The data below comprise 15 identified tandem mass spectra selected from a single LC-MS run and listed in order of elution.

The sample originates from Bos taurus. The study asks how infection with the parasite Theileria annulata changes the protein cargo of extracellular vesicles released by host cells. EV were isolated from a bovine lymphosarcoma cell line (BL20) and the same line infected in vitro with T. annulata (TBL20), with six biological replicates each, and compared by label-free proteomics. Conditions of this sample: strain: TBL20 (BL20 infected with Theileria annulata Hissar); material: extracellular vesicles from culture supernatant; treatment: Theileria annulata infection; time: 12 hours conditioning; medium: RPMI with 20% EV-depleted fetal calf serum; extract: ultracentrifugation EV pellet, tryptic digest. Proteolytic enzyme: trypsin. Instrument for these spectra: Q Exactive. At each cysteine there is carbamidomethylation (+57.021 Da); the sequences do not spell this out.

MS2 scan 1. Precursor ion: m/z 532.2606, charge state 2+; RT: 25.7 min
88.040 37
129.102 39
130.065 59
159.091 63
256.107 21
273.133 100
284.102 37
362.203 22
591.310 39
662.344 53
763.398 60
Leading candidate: NWTAGTATNK [90%]
Stretches of unproven order: N1-W2, G5-A7, T8-K10
Labelled peaks: 273.133 [a2], 159.091 [immonium W], 763.398 [y8], 662.344 [y7], 591.310 [y6], 129.102 [y1-H2O], 284.102 [b2-NH3], 362.203 [y3]

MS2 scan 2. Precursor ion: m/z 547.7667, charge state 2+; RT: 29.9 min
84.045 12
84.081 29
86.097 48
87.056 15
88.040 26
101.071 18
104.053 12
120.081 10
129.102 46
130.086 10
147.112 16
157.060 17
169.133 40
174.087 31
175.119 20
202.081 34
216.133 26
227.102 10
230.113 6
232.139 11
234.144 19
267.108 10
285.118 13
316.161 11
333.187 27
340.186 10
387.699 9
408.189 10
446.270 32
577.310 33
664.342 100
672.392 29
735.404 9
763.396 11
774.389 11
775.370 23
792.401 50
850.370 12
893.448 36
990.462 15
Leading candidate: NSTQSMLTGR [99%]
Stretches of unproven order: N1-S2
Labelled peaks: 664.342 [y6], 792.401 [y7], 86.097 [immonium L/I], 893.448 [y8], 202.081 [b2], 577.310 [y5], 446.270 [y4], 174.087 [a2], 333.187 [y3], 775.370 [y7-NH3], 175.119 [y1], 101.071 [immonium Q], 87.056 [a1], 285.118 [b3-H2O], 84.045 [immonium Q-NH3], 104.053 [immonium M], 316.161 [y3-NH3], 232.139 [y2], 774.389 [y7-H2O], 387.699 [y7-H2O^2], 230.113 [int(TQ)]

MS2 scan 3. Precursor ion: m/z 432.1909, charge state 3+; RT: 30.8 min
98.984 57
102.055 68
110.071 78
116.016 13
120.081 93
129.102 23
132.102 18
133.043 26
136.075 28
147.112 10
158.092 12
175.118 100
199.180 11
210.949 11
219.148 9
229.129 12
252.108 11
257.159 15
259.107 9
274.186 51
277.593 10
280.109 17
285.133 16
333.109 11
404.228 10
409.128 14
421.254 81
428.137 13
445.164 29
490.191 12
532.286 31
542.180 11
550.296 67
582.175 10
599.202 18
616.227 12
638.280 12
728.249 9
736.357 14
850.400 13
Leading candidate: CFHNGEEFVR [99%]
Stretches of unproven order: C1-H3
Labelled peaks: 175.118 [y1], 120.081 [immonium F], 421.254 [y3], 110.071 [immonium H], 102.055 [immonium E], 550.296 [y4], 274.186 [y2], 532.286 [y4-H2O], 445.164 [b3], 133.043 [a1], 599.202 [b5-NH3], 280.109 [b4^2], 285.133 [int(FH)], 257.159 [y2-NH3], 736.357 [y6], 850.400 [y7], 616.227 [b5], 158.092 [y1-NH3], 252.108 [int(HN)], 542.180 [b4-NH3], 404.228 [y3-NH3], 728.249 [b6-NH3]

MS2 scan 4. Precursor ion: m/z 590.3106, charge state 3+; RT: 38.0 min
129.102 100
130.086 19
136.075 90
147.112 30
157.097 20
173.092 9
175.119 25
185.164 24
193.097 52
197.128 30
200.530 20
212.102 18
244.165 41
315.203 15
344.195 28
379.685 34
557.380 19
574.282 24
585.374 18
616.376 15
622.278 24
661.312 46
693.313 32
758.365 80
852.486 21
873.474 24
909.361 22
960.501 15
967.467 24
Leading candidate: KIPVFPNGSAPSSGDAPK [90%]
Stretches of unproven order: K1-F5, P6-A10, S13-D15
Labelled peaks: 129.102 [y1-H2O], 758.365 [y8], 661.312 [y7], 244.165 [y2], 379.685 [y8^2], 147.112 [y1], 344.195 [int(PVF)], 574.282 [y6], 557.380 [a5], 130.086 [y1-NH3], 585.374 [b5], 315.203 [y3]

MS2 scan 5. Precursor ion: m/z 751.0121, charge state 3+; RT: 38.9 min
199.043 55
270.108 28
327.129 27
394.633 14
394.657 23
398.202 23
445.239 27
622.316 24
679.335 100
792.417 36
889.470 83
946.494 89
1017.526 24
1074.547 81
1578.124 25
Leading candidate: TTCSSGSAPGDGVGAGPLGSSSSVR [90%]
Stretches of unproven order: T1-V13, S20-R25
Labelled peaks: 679.335 [y7], 946.494 [y10], 889.470 [y9], 1074.547 [y12], 792.417 [y8], 270.108 [int(PGD)], 327.129 [int(PGDG)], 445.239 [y9^2], 1017.526 [y11], 622.316 [y6]

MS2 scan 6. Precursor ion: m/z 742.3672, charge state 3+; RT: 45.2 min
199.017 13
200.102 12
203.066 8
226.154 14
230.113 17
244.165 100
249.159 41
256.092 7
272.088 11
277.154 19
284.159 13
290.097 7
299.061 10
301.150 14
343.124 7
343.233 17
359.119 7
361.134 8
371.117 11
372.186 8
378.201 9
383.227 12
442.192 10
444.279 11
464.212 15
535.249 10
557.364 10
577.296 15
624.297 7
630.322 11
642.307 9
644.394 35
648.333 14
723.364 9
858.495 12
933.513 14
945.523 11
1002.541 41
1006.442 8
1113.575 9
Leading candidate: IYTQAASSDSAQGSDVSLTVPK [99%]
Stretches of unproven order: I1-Y2, Q4-A5, S7-Q12, D15-V16, P21-K22
Labelled peaks: 244.165 [y2], 249.159 [a2], 1002.541 [y10], 644.394 [y6], 277.154 [b2], 343.233 [y3], 230.113 [int(TQ)], 577.296 [b5], 464.212 [int(YTQA)], 226.154 [y2-H2O], 301.150 [int(TQA)], 648.333 [b6], 858.495 [y8], 200.102 [int(QA)], 630.322 [b6-H2O], 945.523 [y9], 444.279 [y4], 272.088 [int(SSD-H2O)], 557.364 [y5], 1113.575 [y11-NH3], 378.201 [b3], 372.186 [int(TQAA)], 203.066 [int(SD)], 361.134 [int(ASSD)], 1006.442 [b10-H2O], 290.097 [int(SSD)]

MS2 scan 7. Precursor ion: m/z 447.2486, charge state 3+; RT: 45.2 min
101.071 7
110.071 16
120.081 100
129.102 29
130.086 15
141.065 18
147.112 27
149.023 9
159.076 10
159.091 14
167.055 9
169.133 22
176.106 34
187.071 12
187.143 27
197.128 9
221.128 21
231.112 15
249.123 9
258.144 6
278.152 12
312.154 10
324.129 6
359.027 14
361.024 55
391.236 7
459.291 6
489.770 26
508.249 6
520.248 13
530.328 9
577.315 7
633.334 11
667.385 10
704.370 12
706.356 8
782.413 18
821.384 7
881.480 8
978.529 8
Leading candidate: FTLPVDHALAQK [99%]
Stretches of unproven order: F1-T2, L9-Q11
Labelled peaks: 120.081 [immonium F], 129.102 [y1-H2O], 147.112 [y1], 489.770 [y9^2], 169.133 [int(PV-CO)], 221.128 [a2], 782.413 [y7], 110.071 [immonium H], 231.112 [b2-H2O], 130.086 [y1-NH3], 520.248 [int(PVDHA)], 633.334 [int(PVDHAL)], 667.385 [y6], 312.154 [int(PVD)], 249.123 [b2], 197.128 [int(PV)], 530.328 [y5], 978.529 [y9], 881.480 [y8], 101.071 [immonium Q], 324.129 [int(DHA)], 459.291 [y4], 258.144 [y2-NH3]

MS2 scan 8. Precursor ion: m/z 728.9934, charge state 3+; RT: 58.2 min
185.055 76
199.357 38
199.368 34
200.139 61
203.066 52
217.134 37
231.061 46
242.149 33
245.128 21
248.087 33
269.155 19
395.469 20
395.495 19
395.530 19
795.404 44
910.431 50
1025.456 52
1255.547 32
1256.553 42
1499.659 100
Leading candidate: DDQGAAKPFTEDDFQEMIK [90%]
Stretches of unproven order: Q3-K7, P8-F9, T10-E11, F14-K19
Labelled peaks: 1499.659 [y12], 200.139 [int(AK)], 1025.456 [y8], 203.066 [a2], 910.431 [y7], 231.061 [b2], 795.404 [y6], 1256.553 [y10+i], 217.134 [int(PF-CO)], 1255.547 [y10], 245.128 [int(PF)]

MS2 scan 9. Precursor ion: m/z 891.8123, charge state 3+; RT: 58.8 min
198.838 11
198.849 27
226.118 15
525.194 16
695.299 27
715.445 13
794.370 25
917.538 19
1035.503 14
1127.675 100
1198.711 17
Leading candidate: EEHEVAVLGAPQSQAPLTTTVINIR [90%]
Stretches of unproven order: E1-E4, V5-A6, L8-A10, P11-Q14, P16-L17, T20-R25
Labelled peaks: 1127.675 [y10], 695.299 [b6], 794.370 [b7], 917.538 [y8], 1198.711 [y11], 525.194 [b4], 226.118 [int(PQ)], 1035.503 [b10], 715.445 [y6]

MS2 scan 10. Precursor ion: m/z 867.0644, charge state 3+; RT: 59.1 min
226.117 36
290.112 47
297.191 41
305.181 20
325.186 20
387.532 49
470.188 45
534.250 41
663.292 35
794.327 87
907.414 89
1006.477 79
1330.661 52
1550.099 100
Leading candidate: GSYVTYEPADGEPGAVVLMENDSAK [90%]
Stretches of unproven order: G1-E12, P13-V16, N21-D22, S23-K25
Labelled peaks: 907.414 [y8], 794.327 [y7], 1006.477 [y9], 1330.661 [y13], 290.112 [b3-H2O], 470.188 [int(PADGE)], 534.250 [y5], 226.117 [int(PGA)], 663.292 [y6], 325.186 [int(PGAV)], 305.181 [y3]

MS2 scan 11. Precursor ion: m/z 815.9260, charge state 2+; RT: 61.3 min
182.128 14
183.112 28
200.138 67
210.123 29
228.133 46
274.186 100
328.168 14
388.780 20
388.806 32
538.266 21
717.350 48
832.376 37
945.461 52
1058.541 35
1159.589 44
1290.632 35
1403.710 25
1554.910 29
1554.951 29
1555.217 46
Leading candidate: QVIMTILDQEADVR [99%]
Stretches of unproven order: Q1-V2, Q9-D12, V13-R14
Labelled peaks: 274.186 [y2], 200.138 [a2], 945.461 [y8], 717.350 [y6], 228.133 [b2], 1159.589 [y10], 832.376 [y7], 1058.541 [y9], 1290.632 [y11], 210.123 [b2-H2O], 1403.710 [y12]

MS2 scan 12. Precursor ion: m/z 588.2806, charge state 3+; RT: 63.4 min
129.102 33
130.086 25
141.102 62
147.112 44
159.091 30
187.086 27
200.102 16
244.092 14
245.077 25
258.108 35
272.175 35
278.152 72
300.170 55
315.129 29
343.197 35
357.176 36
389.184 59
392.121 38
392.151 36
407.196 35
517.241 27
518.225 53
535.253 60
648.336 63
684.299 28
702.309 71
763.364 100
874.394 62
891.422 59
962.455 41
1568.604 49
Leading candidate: LWGTEDVAQDIQEMK [99%]
Stretches of unproven order: L1-W2, G3-D6
Labelled peaks: 763.364 [y6], 278.152 [y2], 702.309 [b6], 648.336 [y5], 874.394 [y7-NH3], 535.253 [y4], 389.184 [y3-H2O], 891.422 [y7], 300.170 [b2], 518.225 [y4-NH3], 147.112 [y1], 962.455 [y8], 357.176 [int(QDI)], 272.175 [a2], 407.196 [y3], 258.108 [int(QE)], 129.102 [y1-H2O], 159.091 [immonium W], 315.129 [int(AQD)], 684.299 [b6-H2O], 517.241 [y4-H2O], 130.086 [y1-NH3], 245.077 [int(ED)], 200.102 [int(AQ)], 244.092 [int(QD)]

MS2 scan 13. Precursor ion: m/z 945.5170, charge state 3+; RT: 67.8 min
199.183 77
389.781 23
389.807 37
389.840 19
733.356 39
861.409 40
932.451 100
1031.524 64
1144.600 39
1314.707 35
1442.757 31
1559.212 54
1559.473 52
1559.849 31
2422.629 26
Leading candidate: LDGHKVLSSLQTIQGLLVAQGGASSQAR [90%]
Stretches of unproven order: L1-I13, G15-L16, G21-R28
Labelled peaks: 932.451 [y10], 1031.524 [y11], 861.409 [y9], 1144.600 [y12], 733.356 [y8], 1314.707 [y14], 1559.849 [b15-H2O], 1442.757 [y15]

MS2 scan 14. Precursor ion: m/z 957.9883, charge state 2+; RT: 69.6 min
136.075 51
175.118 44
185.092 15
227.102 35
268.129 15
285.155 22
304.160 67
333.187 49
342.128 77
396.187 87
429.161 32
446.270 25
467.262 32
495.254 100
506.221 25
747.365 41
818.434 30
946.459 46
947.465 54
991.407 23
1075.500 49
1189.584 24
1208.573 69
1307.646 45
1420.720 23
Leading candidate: [Gln->pyro-Glu]-QGVQVLVSTSDVSALDGTR [90%]
Stretches of unproven order: Q1-V3, S8-D11, V12-D16, G17-T18
Labelled peaks: 495.254 [b5], 396.187 [b4], 1208.573 [y12], 333.187 [y3], 1307.646 [y13], 175.118 [y1], 467.262 [a5], 818.434 [y8], 1420.720 [y14], 285.155 [int(GVQ)], 268.129 [b3]

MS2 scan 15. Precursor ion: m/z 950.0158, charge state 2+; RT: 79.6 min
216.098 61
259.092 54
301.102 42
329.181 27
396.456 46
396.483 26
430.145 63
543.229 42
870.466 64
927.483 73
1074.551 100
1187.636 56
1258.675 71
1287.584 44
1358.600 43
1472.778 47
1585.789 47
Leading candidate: SQLVNVAIFGPPWMALR [90%]
Stretches of unproven order: S1-Q2, V4-V6, P11-R17
Labelled peaks: 1074.551 [y9], 927.483 [y8], 1258.675 [y11], 870.466 [y7], 216.098 [b2], 1187.636 [y10], 329.181 [b3]